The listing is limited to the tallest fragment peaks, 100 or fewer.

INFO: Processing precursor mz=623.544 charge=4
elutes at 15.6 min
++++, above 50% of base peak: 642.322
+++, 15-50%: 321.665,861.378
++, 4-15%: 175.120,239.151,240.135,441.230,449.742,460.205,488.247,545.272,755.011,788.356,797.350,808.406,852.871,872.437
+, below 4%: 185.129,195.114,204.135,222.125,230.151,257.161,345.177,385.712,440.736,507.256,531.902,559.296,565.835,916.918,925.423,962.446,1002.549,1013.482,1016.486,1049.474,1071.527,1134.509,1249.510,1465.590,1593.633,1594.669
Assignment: KTDDGSTEKSKDADDQKPGPSER
Conf.: confident, 99%
Competing matches: none
Molecular formula: C99H163N31O44; Explained intensity: 77%; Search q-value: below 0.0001; Protein's organism: Mus musculus; Precursor neutral mass: 2490.147 Da
Marked peaks: 175.120 [y1]; 230.151 [b2]; 257.161 [internal-QK]; 321.665 [y6^2]; 345.177 [b3]; 385.712 [y7^2]; 440.736 [y8-H2O^2]; 441.230 [y8-NH3^2]; 449.742 [y8^2]; 460.205 [b4]; 488.247 [y4]; 507.256 [y9^2]; 531.902 [b15^3]; 545.272 [y5]; 642.322 [y6]; 788.356 [y22^3]; 797.350 [b15^2]; 852.871 [b16-NH3^2]; 861.378 [b16^2]; 916.918 [b17-NH3^2]; 925.423 [b17^2]; 962.446 [b9]; 1016.486 [y19^2]; 1049.474 [b10]

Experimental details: This one is from Mus musculus. Proteins were cut into peptides with trypsin. Run on Q Exactive HF-X, fragmented with HCD.